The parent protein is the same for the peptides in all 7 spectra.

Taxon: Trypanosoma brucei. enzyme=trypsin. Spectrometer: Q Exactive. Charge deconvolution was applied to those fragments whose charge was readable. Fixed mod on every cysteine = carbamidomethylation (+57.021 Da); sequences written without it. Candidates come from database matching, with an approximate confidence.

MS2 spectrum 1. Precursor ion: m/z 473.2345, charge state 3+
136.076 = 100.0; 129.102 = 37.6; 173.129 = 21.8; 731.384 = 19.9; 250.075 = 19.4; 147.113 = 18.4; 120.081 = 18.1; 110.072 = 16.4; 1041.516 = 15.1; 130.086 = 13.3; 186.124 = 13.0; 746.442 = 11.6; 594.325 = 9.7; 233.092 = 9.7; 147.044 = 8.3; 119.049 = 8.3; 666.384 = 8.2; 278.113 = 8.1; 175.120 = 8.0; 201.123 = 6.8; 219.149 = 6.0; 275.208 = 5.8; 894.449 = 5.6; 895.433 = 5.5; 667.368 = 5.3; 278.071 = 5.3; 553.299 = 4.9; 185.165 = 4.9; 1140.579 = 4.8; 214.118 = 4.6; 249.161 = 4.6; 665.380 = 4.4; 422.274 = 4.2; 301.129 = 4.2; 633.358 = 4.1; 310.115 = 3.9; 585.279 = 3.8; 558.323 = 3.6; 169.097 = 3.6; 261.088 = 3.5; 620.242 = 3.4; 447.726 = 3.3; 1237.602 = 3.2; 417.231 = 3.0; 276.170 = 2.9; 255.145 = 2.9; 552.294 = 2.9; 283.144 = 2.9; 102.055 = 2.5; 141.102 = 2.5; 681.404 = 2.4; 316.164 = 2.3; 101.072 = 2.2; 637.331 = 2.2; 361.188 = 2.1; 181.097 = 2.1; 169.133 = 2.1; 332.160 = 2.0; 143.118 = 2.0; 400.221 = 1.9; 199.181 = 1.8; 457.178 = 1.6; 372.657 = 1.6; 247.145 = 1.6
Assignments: y1 +K 147.113; y2 +K 275.208; y3 +F 422.274; y5 +GD 594.325; y6 +H 731.384; y7 +Y 894.449; y7 2+ 447.726; y8 +F 1041.516; y9 +V 1140.579; b2 +YN 278.113; y1-H2O 129.102; y1-NH3 130.086; y10-NH3 1237.602; b2-NH3 261.088; internal-NV-CO 186.124; internal-NV 214.118; internal-VF-CO 219.149; internal-VF 247.145; internal-FK 276.170; internal-YH 301.129; internal-HGD 310.115; internal-NVF 361.188; Imm-H 110.072; Imm-F 120.081; Imm-Y 136.076
Proposed sequence: YNVFYHGDFKK
Probability correct: 0.99

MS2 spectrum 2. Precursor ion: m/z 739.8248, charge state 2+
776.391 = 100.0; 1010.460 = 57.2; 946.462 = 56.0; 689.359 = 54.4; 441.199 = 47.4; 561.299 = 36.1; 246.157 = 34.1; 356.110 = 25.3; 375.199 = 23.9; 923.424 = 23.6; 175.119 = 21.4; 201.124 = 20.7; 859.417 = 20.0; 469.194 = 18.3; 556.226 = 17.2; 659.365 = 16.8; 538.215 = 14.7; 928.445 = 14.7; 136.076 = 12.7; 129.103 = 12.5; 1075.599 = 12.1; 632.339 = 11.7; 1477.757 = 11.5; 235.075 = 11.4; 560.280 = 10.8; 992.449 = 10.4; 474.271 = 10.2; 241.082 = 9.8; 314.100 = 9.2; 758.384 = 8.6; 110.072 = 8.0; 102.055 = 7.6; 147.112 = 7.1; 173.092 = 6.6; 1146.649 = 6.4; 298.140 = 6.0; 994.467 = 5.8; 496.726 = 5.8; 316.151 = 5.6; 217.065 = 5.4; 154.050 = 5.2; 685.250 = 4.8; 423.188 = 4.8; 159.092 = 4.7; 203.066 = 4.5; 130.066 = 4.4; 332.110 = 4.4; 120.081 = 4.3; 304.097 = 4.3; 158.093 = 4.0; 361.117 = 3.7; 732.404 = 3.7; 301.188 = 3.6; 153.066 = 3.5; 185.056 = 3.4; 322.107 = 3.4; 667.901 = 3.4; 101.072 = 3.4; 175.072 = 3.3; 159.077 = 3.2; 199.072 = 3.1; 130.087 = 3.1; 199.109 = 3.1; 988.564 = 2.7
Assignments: y1 +R 175.119; y2 +A 246.157; y3 +E 375.199; y4 +V 474.271; y5 +S 561.299; y6 +A 632.339; y7 +G 689.359; y8 +S 776.391; y9 +M[Oxidation] 923.424; y10 +S 1010.460; b2 +[Gln->pyro-Glu]-QE 241.082; b3 +D 356.110; b4 +I 469.194; b5 +S 556.226; y1-NH3 158.093; y8-H2O 758.384; y10-CH4SO 946.462; y10-H2O 992.449; y10-H2O 2+ 496.726; b5-H2O 538.215; b6-H2O 685.250; a4 441.199; internal-AS 159.077; internal-IS 201.124; internal-SM[Oxidation]-H2O 217.065; internal-SM[Oxidation] 235.075; internal-DIS-H2O 298.140; internal-SM[Oxidation]S-H2O 304.097; internal-DIS 316.151; internal-SM[Oxidation]S 322.107; Imm-Q 101.072; Imm-E 102.055
Proposed sequence: [Gln->pyro-Glu]-QEDISM[Oxidation]SGASVEAR
Probability correct: 0.99

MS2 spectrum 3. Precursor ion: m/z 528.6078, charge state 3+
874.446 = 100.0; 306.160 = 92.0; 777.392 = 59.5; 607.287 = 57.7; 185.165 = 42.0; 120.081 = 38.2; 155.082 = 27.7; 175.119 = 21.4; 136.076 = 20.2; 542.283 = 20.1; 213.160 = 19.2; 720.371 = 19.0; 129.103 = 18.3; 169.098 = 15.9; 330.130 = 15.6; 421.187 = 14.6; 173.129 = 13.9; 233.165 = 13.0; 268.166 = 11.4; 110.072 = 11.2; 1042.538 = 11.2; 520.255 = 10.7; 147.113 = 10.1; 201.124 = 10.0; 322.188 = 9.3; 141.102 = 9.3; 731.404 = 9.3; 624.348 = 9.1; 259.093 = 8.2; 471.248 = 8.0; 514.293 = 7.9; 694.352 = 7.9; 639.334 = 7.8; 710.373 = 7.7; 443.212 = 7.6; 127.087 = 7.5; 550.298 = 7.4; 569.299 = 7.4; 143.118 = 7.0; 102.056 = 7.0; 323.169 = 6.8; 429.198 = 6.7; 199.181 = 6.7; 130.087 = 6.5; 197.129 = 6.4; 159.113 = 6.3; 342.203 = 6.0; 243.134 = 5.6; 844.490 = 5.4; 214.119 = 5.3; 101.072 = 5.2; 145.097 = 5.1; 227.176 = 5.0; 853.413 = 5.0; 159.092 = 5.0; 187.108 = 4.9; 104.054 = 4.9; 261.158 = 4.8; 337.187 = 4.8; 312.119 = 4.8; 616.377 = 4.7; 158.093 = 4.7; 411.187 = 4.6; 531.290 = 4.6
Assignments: y1 +R 175.119; y2 +M 306.160; y3 +D 421.187; y4 +V 520.255; y5 +S 607.287; y6 +L 720.371; y7 +G 777.392; y8 +P 874.446; y10 +PA 1042.538; b2 +VI 213.160; b3 +E 342.203; b4 +E 471.248; b5 +A 542.283; b6 +P 639.334; b7 +A 710.373; y1-NH3 158.093; a2 185.165; internal-PG-CO 127.087; internal-AP-CO 141.102; internal-PG 155.082; internal-SV-CO 159.113; internal-AP 169.098; internal-LS-CO 173.129; internal-SV 187.108; internal-LS 201.124; internal-IE 243.134; internal-EE 259.093; internal-PGL 268.166; internal-EEA-H2O 312.119; internal-PAPG 323.169; internal-EEA 330.130; internal-APAP 337.187; internal-IEEA 443.212; Imm-E 102.056; Imm-M 104.054
Proposed sequence: VIEEAPAPGLSVDMR
Probability correct: 0.99

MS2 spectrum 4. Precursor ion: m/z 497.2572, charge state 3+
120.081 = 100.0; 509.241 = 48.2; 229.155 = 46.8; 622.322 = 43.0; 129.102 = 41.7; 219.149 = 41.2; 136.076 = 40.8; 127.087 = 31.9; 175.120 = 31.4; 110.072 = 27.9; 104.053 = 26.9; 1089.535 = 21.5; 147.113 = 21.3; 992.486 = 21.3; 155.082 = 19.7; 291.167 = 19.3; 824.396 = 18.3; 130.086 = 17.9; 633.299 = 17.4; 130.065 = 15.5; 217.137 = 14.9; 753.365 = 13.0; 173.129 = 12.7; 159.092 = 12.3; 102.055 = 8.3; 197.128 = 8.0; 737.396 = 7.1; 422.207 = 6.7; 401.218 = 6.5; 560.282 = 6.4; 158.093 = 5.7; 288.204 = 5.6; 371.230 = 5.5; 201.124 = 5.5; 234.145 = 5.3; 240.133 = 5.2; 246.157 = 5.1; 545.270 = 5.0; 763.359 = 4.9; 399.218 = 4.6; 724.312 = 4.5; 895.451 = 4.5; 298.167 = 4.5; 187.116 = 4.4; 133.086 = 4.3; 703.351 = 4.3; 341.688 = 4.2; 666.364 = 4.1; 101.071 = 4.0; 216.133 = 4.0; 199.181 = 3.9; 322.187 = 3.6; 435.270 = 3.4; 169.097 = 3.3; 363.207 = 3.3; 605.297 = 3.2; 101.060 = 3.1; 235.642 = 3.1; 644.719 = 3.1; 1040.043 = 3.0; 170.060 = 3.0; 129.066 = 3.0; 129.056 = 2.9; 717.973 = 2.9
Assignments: y1 +K 147.113; y2 +S 234.145; y3 +G 291.167; y4 +M 422.207; y5 +S 509.241; y6 +L 622.322; y7 +M 753.365; y8 +A 824.396; y9 +A 895.451; y10 +P 992.486; y11 +P 1089.535; y11 2+ 545.270; b4 401.218; b7 +PPA 666.364; b8 +A 737.396; y1-H2O 129.102; y1-NH3 130.086; y2-H2O 216.133; y6-NH3 605.297; a2 219.149; internal-GP-CO 127.087; internal-GP 155.082; internal-PA 169.097; internal-LS-CO 173.129; internal-LS 201.124; internal-PAA 240.133; Imm-M 104.053; Imm-F 120.081
Proposed sequence: FVGPPPAAMLSMGSK
Probability correct: 0.99

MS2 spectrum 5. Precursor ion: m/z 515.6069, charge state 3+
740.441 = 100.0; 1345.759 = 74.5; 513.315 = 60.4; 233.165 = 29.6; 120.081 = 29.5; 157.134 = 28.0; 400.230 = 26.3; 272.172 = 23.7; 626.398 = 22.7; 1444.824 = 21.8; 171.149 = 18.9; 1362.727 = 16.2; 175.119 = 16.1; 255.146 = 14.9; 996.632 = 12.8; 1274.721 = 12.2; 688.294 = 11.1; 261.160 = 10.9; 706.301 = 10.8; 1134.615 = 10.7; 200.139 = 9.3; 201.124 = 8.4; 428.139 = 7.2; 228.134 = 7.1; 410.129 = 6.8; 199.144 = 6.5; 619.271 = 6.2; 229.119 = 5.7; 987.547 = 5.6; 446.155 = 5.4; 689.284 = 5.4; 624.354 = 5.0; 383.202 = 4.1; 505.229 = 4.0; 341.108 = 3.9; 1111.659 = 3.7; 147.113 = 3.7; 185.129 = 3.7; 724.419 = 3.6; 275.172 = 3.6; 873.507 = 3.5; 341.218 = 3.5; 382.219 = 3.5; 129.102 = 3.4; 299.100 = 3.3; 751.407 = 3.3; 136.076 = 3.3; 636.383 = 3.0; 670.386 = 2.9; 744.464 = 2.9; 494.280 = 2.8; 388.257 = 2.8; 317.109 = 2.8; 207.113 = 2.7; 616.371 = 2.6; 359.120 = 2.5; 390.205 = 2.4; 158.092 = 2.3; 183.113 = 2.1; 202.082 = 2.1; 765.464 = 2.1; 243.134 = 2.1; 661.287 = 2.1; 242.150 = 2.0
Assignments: y1 +R 175.119; y2 +P 272.172; y3 +Q 400.230; y4 +L 513.315; y5 +L 626.398; y6 +N 740.441; b2 +FI 261.160; b3 +E 390.205; b4 +D 505.229; b5 +N 619.271; b6 +S 706.301; y1-NH3 158.092; y2-NH3 255.146; y3-H2O 382.219; y3-NH3 383.202; b6-H2O 688.294; b6-NH3 689.284; a2 233.165; internal-NL-CO 200.139; internal-NS 202.082; internal-NL 228.134; internal-LQ 242.150; internal-IE 243.134; internal-DNS-H2O 299.100; internal-DNS 317.109; internal-EDN-H2O 341.108; internal-NLL 341.218; internal-EDN 359.120; internal-EDNS 446.155; Imm-F 120.081
Proposed sequence: FIEDNSVNLLQPR
Probability correct: 0.99

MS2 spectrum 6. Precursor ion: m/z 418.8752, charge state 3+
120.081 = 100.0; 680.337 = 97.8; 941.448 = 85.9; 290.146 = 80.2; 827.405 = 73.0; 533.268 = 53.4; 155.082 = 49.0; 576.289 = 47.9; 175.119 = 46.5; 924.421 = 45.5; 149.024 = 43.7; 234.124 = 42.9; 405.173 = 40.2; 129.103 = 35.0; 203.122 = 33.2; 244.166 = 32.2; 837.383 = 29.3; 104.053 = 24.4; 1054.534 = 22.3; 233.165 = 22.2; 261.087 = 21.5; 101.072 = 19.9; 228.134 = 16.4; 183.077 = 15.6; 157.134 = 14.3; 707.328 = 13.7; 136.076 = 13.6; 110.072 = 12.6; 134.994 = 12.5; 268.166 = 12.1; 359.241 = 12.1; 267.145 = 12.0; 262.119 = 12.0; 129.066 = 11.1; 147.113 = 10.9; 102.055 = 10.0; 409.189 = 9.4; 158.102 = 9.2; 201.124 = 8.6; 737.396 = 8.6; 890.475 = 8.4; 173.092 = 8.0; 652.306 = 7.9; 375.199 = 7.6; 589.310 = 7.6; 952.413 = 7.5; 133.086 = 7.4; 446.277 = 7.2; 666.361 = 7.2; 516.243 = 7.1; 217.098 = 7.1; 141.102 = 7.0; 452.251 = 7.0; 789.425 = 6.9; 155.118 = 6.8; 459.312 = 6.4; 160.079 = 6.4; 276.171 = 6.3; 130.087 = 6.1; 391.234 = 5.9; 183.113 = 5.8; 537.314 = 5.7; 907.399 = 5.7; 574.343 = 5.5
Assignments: y1 +R 175.119; y2 +D 290.146; y3 +D 405.173; y4 +K 533.268; y5 +F 680.337; y6 +F 827.405; y7 +N 941.448; y8 +I 1054.534; y4-NH3 516.243; y7-NH3 924.421; b2-H2O 183.077; a1 102.055; a2 173.092; internal-IN 228.134; internal-NF-CO 234.124; internal-NF 262.119; internal-FK 276.171; internal-NFF 409.189; Imm-F 120.081
Proposed sequence: EAINFFKDDR
Probability correct: 0.99

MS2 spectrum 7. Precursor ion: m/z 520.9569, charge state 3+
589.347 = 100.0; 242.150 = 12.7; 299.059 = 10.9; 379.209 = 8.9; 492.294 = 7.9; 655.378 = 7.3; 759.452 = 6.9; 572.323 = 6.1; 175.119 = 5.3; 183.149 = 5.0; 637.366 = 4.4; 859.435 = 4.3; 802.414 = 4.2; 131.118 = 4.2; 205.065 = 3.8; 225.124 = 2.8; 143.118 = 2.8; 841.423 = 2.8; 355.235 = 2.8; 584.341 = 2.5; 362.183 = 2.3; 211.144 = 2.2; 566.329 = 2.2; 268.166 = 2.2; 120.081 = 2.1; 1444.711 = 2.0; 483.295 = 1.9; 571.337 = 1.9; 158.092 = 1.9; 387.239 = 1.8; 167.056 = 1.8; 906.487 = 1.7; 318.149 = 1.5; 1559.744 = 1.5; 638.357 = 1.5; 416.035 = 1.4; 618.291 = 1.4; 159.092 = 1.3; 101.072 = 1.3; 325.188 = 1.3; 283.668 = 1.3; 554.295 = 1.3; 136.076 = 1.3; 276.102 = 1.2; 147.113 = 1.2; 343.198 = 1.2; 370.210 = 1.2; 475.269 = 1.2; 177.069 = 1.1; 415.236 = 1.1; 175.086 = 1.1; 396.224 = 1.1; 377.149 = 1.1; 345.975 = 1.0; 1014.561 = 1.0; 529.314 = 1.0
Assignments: y1 +R 175.119; y3 +GF 379.209; y4 +L 492.294; y5 +P 589.347; y7 +GL 759.452; y8 +M[Oxidation] 906.487; b2 +LQ 242.150; b3 +L 355.235; b4 +Q 483.295; b5 +T 584.341; b6 +A 655.378; b7 +M[Oxidation] 802.414; b8 +G 859.435; y1-NH3 158.092; y3-NH3 362.183; y4-NH3 475.269; y5-NH3 572.323; b2-NH3 225.124; b5-H2O 566.329; b6-H2O 637.366; b6-NH3 638.357; b8-H2O 841.423; internal-M[Oxidation]G-CO 177.069; internal-LP-CO 183.149; internal-M[Oxidation]G 205.065; internal-LP 211.144; internal-GLP 268.166; internal-AM[Oxidation]G 276.102; internal-M[Oxidation]GL 318.149; internal-LQT-H2O 325.188; internal-LQT 343.198; internal-QLQ 370.210; internal-TAM[Oxidation]G 377.149; internal-PLGF 415.236; Imm-Q 101.072; Imm-F 120.081
Proposed sequence: LQLQTAM[Oxidation]GLPLGFR
Probability correct: 0.99

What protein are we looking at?
3-methylcrotonyl-CoA carboxylase, putative (Tb08.10K10.840, Q57YQ4).

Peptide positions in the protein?
YNVFYHGDFKK (4-14), FVGPPPAAMLSMGSK (112-126), EAINFFKDDR (197-206), VIEEAPAPGLSVDMR (248-262), LQLQTAMGLPLGFR (327-340), QEDISMSGASVEAR (341-354), FIEDNSVNLLQPR (461-473).

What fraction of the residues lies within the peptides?
92 of 678 amino acid residues (14%).